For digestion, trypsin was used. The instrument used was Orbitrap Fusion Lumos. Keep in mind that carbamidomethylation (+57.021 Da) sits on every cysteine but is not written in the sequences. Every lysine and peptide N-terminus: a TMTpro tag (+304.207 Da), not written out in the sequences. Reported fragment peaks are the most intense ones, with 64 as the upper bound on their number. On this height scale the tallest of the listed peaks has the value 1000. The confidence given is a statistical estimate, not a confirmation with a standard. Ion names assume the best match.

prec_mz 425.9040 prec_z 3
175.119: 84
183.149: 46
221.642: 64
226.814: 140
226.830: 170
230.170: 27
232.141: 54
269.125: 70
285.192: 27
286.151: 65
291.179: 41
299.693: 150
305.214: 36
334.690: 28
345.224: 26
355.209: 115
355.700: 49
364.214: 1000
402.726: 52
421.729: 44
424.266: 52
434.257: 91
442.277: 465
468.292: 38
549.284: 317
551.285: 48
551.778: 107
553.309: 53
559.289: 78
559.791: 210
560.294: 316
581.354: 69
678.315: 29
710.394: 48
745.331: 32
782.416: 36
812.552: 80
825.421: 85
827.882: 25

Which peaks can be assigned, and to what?
- y6^2, 364.214
- y4, 442.277
- b2, 549.284
- y5^2, 299.693
- y6-H2O^2, 355.209
- b1, 434.257
- y7-NH3, 825.421
- y1, 175.119
- y5-NH3, 581.354
- ER internal, 286.151
- y4^2, 221.642
- y2, 232.141
- y4-H2O, 424.266
- y6-NH3^2, 355.700
- y6-NH3, 710.394
- y7^2, 421.729
- y5-NH3^2, 291.179
- tag ion, 305.214
- y3, 345.224

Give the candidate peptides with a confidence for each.
EDERPIGR, 99%

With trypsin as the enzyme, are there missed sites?
No.

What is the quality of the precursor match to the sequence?
Calc. m/z 425.9041, error -0.1 ppm.

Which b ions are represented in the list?
b1 and b2.

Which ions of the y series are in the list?
y1, y2, y3, y4, y5, y6 and y7.